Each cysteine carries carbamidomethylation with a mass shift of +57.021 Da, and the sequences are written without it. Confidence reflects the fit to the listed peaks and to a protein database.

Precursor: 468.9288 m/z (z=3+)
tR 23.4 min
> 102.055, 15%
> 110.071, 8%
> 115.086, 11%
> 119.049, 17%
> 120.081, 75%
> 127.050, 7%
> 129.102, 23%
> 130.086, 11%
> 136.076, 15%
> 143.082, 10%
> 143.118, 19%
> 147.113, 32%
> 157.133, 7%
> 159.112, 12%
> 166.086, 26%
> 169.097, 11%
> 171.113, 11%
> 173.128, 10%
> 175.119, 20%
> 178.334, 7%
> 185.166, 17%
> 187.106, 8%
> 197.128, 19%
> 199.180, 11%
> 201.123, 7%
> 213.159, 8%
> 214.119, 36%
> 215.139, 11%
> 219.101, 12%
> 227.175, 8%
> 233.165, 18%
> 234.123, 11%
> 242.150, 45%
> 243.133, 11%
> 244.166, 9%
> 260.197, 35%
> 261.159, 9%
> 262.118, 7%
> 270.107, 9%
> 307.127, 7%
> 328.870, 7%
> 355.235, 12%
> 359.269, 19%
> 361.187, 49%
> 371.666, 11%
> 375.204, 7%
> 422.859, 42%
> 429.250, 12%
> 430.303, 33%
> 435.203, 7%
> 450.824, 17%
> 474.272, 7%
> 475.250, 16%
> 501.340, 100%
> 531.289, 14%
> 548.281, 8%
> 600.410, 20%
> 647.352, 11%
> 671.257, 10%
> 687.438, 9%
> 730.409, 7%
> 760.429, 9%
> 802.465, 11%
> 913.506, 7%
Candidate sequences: {"VNFIEDSVAAVIK": "99%"}
Chemical formula: C64H105N15O20
Calculated mass: 1403.7660 Da
Mass error: -1.0 ppm
Explained intensity: 66%
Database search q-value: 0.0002
Protein match: Glycine cleavage system transcriptional repressor (VC_1249, Q9KSK7)
Species: Vibrio cholerae
Observed mass: 1403.765 Da
Residues the ladder does not order: V1-N2
Marked peaks:
102.06 → immonium E
115.09 → int AA-CO
120.08 → immonium F
129.10 → y(1)-H2O
130.09 → y(1)-NH3
143.08 → int AA
143.12 → int VA-CO
147.11 → y(1)
159.11 → int SV-CO
169.10 → int SV-H2O
171.11 → int VA
185.17 → int VI-CO
187.11 → int SV
213.16 → int VI
214.12 → b(2)
215.14 → int IE-CO
233.17 → int FI-CO
234.12 → int NF-CO
242.15 → int VAA
243.13 → int IE
260.20 → y(2)
261.16 → int FI
262.12 → int NF
355.24 → int AAVI
359.27 → y(3)
361.19 → b(3)
375.20 → int NFI
430.30 → y(4)
474.27 → b(4)
501.34 → y(5)
600.41 → y(6)
687.44 → y(7)
802.47 → y(8)
913.51 → y(9)-H2O

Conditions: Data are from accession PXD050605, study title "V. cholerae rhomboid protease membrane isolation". The sample was sourced from Vibrio cholerae O1 biovar El Tor str. N16961. Sample conditions: strain: N16961; material: membrane fraction; fraction: gel band 10. Cleavage enzyme: trypsin. Acquired on Orbitrap Fusion Lumos.